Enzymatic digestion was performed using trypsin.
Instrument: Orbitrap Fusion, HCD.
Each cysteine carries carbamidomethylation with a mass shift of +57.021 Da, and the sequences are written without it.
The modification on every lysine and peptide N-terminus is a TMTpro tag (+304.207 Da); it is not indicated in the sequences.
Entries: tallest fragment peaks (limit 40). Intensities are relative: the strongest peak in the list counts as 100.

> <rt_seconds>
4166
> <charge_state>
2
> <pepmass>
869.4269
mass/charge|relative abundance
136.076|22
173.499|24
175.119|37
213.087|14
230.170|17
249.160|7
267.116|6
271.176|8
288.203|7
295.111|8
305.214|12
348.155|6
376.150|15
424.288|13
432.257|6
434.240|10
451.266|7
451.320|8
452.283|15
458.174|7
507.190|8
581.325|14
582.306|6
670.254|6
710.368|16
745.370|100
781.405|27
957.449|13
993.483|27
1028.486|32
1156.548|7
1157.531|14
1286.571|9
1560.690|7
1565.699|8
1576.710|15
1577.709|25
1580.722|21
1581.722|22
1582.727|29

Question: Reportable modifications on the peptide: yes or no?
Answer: No, none to report.

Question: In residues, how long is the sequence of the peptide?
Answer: 11 residues long.

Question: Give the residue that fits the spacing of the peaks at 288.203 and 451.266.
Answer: A difference of 163.063 is observed; it matches tyrosine (Y), residue mass 163.063.

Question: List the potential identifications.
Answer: FEEAPDYMYLR, 99%

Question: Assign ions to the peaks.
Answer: Imm-Y at 136.076 | y1 at 175.119 | int. PD at 213.087 | int. YM-CO at 267.116 | y2-NH3 at 271.176 | y2 at 288.203 | int. YM at 295.111 | tag ion at 305.214 | int. PDY at 376.150 | a1 at 424.288 | y3-NH3 at 434.240 | y3 at 451.266 | b1 at 452.283 | int. YMY at 458.174 | int. PDYM at 507.190 | b2 at 581.325 | y4 at 582.306 | int. PDYMY at 670.254 | b3 at 710.368 | y5 at 745.370 | b4 at 781.405 | y7 at 957.449 | b6 at 993.483 | y8 at 1028.486 | b7 at 1156.548 | y9 at 1157.531 | y10 at 1286.571

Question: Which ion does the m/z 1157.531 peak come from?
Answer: mz=1157.531; ion=y9; description=the last 9 residues (EAPDYMYLR), charge 1+

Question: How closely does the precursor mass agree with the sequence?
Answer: The computed m/z is 869.4275; the error is therefore -0.7 ppm.

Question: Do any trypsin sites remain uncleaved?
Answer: No missed cleavages.